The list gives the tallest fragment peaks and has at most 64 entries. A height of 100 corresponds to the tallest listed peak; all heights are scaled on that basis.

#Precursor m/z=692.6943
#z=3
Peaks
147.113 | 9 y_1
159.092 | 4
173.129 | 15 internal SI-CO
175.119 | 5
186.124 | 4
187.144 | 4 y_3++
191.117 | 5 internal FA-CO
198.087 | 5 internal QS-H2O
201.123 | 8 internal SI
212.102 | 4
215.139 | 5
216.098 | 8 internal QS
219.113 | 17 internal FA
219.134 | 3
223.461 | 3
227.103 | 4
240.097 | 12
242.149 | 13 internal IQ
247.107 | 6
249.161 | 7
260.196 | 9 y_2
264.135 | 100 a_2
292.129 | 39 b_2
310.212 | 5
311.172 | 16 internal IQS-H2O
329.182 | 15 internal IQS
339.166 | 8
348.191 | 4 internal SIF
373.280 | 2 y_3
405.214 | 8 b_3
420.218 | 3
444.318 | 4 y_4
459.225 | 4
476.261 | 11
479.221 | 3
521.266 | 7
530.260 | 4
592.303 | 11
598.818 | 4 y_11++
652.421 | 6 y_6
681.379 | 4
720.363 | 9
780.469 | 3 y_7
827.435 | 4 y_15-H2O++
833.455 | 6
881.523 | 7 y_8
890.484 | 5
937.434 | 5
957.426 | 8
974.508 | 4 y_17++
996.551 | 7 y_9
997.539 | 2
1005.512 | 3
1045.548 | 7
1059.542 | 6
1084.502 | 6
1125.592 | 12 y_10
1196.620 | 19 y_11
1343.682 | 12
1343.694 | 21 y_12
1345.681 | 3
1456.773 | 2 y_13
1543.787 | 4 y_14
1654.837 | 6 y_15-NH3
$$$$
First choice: (+57.02)-AYIQSIFAEDTQHAALLK
Estimated probability: 85%
Modifications: carbamidomethylation on the N-terminus | Elemental formula: C94H146N24O29 | Error: -3.7 ppm | Explained intensity: 67% | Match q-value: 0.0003 | Neutral mass: 2075.061 Da

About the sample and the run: Sample from Verticillium dahliae JR2. Experimental condition: strain: JR2; material: mycelium; medium: simulated xylem medium; time: 2 days; extract: GFP pull-down eluate. The enzyme used for digestion was trypsin. The instrument was Q Exactive HF. Fragment peaks have been charge-reduced to 1+ wherever their charge could be determined.